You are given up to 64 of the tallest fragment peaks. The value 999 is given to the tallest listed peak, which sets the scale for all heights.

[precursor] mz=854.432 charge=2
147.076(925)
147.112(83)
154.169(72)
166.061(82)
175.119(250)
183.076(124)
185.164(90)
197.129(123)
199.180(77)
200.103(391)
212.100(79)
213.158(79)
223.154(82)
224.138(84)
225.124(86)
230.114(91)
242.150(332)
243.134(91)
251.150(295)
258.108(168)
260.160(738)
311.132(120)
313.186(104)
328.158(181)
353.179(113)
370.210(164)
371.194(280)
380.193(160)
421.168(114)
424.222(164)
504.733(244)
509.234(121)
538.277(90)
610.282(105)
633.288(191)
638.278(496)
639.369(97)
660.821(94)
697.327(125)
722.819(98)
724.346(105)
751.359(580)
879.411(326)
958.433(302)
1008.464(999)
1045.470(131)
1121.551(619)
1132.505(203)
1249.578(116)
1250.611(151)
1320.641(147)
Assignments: y1 +Q (147.076) | y2 +I (260.160) | b2 +LH (251.150) | b3 +E (380.193) | b4 +E (509.234) | b5 +E (638.278) | b6 +I (751.359) | b7 +Q (879.411) | b8 +E (1008.464) | b8^2+ (504.733) | b9 +L (1121.551) | b11 +QA (1320.641) | b11^2+ (660.821) | y2-18 (242.150) | y2-17 (243.134) | y3-18 (370.210) | y3-17 (371.194) | a2 (223.154) | a5 (610.282) | int(QA) (200.103) | int(QE-28) (230.114) | int(QE) (258.108) | int(LQA) (313.186)
Possible sequences:
1. LHEEEIQELQAQIQ, probability 0.99
PTMs: none
Molecular formula: C73H118N20O27
Explained intensity: 68%
Bonds covered: 11 of 13
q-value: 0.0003
Protein: Vimentin (VIM, P08670)
Protein positions: 237-250
Organism: Homo sapiens
Cleavage: one end was not made by the enzyme
Order taken from the database: L1-H2, Q10-A11

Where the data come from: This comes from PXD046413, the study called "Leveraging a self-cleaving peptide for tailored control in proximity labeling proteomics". Species sampled: Homo sapiens. Sample details: material: cells; extract: streptavidin pull-down of biotinylated proteins. Proteins were proteolysed with trypsin. What were the spectra measured on? Q Exactive HF. Multiply charged fragments may be listed at their singly charged m/z, since the data were charge-deconvoluted.